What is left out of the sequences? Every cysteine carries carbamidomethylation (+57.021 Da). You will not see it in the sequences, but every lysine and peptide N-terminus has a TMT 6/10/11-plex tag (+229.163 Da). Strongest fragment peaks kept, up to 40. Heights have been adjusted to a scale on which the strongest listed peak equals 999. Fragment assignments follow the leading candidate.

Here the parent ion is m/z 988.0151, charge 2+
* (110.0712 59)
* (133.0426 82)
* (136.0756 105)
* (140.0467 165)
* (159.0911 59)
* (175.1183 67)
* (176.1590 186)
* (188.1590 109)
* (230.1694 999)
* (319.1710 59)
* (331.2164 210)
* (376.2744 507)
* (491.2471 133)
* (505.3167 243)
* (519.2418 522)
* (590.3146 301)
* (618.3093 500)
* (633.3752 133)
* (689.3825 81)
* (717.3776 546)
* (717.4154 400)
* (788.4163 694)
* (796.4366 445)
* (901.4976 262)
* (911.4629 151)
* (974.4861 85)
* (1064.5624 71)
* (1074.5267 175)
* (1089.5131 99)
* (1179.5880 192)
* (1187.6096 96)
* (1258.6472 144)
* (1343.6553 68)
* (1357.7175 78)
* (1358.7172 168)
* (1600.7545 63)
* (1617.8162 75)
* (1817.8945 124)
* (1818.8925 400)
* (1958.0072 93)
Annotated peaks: 376.2744 -> y1 +K, 505.3167 -> y2 +E, 633.3752 -> y3 +Q, 796.4366 -> y4 +Y, 911.4629 -> y5 +D, 1074.5267 -> y6 +Y, 1187.6096 -> y7 +L, 1258.6472 -> y8 +A, 1357.7175 -> y9 +V, 519.2418 -> b2 +EC, 618.3093 -> b3 +V, 717.3776 -> b4 +V, 788.4163 -> b5 +A, 901.4976 -> b6 +L, 1064.5624 -> b7 +Y, 1179.5880 -> b8 +D, 331.2164 -> a1, 491.2471 -> a2, 590.3146 -> a3, 689.3825 -> a4, 133.0426 -> immonium C(cam), 136.0756 -> immonium Y, 230.1694 -> cleaved tag
Potential peptides:
* ECVVALYDYQEK 0.99
PTMs: only the fixed ones
Elemental formula: C83[13C]8H141N17[15N]2O27S
Calculated monoisotopic mass: 1974.0174 Da
Mass error: -0.9 ppm
Share of listed intensity explained: 75%
Bond coverage: 10 of 11
Order not shown by the fragments: E1-C2

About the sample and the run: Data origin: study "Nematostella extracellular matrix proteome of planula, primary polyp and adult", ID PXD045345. The sample comes from Nematostella vectensis. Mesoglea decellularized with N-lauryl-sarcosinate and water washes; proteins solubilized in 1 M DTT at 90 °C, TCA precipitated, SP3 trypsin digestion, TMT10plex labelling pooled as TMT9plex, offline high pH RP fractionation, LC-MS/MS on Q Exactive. Experimental condition: material: decellularized mesoglea (extracellular matrix). Peptides were produced with trypsin as the protease. MS/MS acquired on Q Exactive.